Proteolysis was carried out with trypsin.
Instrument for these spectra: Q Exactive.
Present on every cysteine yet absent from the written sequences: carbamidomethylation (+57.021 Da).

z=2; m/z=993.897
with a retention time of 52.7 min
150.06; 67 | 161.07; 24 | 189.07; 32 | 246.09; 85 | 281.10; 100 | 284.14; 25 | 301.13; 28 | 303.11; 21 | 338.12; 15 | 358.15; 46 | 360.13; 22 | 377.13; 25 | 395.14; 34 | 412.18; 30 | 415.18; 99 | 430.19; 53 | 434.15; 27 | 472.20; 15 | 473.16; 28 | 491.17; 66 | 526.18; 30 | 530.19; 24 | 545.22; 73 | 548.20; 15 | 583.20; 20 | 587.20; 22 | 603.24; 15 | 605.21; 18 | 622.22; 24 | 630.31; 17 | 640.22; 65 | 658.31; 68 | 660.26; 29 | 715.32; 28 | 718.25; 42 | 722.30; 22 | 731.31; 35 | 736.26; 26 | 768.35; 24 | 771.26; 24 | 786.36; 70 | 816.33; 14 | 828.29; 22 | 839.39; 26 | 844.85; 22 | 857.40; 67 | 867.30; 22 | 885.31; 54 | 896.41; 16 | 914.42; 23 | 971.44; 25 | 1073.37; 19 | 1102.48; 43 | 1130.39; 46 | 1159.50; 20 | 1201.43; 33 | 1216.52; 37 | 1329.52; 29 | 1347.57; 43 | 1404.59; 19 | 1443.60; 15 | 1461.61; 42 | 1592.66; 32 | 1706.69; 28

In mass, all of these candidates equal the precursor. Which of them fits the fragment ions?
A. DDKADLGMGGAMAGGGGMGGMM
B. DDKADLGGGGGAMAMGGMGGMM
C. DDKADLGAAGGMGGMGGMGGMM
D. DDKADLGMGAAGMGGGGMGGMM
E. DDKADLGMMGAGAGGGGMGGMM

Best fit: C
b and y ions with a match: 18 for A, 21 for B, 30 for C, 20 for D and 18 for E.

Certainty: almost certain
What each peak is:
- 150.06: y1
- 161.07: internal GM-CO
- 189.07: internal GM
- 246.09: internal GGM
- 281.10: y2
- 303.11: internal GGMG
- 338.12: y3
- 377.13: y4-H2O
- 395.14: y4
- 412.18: b4-H2O
- 430.19: b4
- 526.18: y5
- 545.22: b5
- 583.20: y6
- 630.31: a6
- 640.22: y7
- 658.31: b6
- 715.32: b7
- 722.30: b17-H2O^2+
- 731.31: b17^2+
- 768.35: b8-H2O
- 771.26: y8
- 786.36: b8
- 816.33: b19-H2O^2+
- 828.29: y9
- 839.39: b9-H2O
- 844.85: b20-H2O^2+
- 857.40: b9
- 885.31: y10
- 896.41: b10-H2O
- 914.42: b10
- 971.44: b11
- 1073.37: y12
- 1102.48: b12
- 1130.39: y13
- 1159.50: b13
- 1201.43: y14
- 1216.52: b14
- 1347.57: b15
- 1404.59: b16
- 1443.60: b17-H2O
- 1461.61: b17
- 1592.66: b18
- 1706.69: b20